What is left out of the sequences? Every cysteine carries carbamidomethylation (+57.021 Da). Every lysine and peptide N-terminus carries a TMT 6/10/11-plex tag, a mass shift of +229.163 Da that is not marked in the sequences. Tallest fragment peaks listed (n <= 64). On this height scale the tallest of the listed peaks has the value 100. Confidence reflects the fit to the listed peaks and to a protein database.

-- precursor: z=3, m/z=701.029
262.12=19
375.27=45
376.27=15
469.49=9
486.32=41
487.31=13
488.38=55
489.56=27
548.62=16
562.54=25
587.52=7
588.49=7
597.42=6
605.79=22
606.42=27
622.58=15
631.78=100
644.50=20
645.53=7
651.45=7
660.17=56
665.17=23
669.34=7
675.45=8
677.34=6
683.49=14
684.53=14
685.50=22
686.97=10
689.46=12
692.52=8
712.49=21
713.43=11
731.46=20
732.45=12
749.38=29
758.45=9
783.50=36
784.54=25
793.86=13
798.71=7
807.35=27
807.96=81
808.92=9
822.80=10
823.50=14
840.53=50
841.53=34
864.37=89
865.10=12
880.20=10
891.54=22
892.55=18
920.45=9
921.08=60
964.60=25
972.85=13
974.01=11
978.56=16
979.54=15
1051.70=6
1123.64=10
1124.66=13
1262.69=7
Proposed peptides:
1) AGQPEAGPWSCSGVILSR - confident, 99%
Calculated monoisotopic mass: 2100.0625 Da
Matched intensity: 57%
Residues the ladder does not order: A1-Q3, P4-E5, P8-W9, S17-R18
Labelled peaks:
262.12=19 = y2
375.27=45 = y3
376.27=15 = y3 isotope
469.49=9 = ?
486.32=41 = b3
487.31=13 = b3 isotope
488.38=55 = y4
489.56=27 = ?
548.62=16 = ?
562.54=25 = b9++
587.52=7 = y5
588.49=7 = ?
597.42=6 = ?
605.79=22 = b10++
606.42=27 = ?
622.58=15 = ?
631.78=100 = y11++
644.50=20 = y6
645.53=7 = y6 isotope
651.45=7 = ?
660.17=56 = y12++
665.17=23 = ?
669.34=7 = ?
675.45=8 = ?
677.34=6 = ?
683.49=14 = ?
684.53=14 = ?
685.50=22 = ?
686.97=10 = ?
689.46=12 = ?
692.52=8 = ?
712.49=21 = b5
713.43=11 = b5 isotope
731.46=20 = y7
732.45=12 = y7 isotope
749.38=29 = ?
758.45=9 = ?
783.50=36 = b6
784.54=25 = ?
793.86=13 = ?
798.71=7 = b14-H2O++
807.35=27 = b14++
807.96=81 = ?
808.92=9 = ?
822.80=10 = ?
823.50=14 = b7-NH3
840.53=50 = b7
841.53=34 = b7 isotope
864.37=89 = b15++
865.10=12 = ?
880.20=10 = ?
891.54=22 = y8
892.55=18 = ?
920.45=9 = b16++ or b8-NH3
921.08=60 = ?
964.60=25 = ?
972.85=13 = ?
974.01=11 = ?
978.56=16 = y9
979.54=15 = ?
1051.70=6 = ?
1123.64=10 = b9
1124.66=13 = ?
1262.69=7 = ?

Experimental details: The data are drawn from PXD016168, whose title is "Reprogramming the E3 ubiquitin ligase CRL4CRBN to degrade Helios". The biological source of the sample is Homo sapiens. Conditions of this sample: run type: fraction series; strain: Jurkat; material: cells; health: T-cell acute lymphoblastic leukemia cell line; time: 4 hours; tmt channels: vehicle (DMSO) x3, ALV1 1 µM, ALV2 1 µM; fraction: 13. The proteins had been digested by trypsin. Note that the data were acquired on Orbitrap Fusion Lumos with CID fragmentation. Fragments were measured at unit resolution, so match them within 0.5 m/z.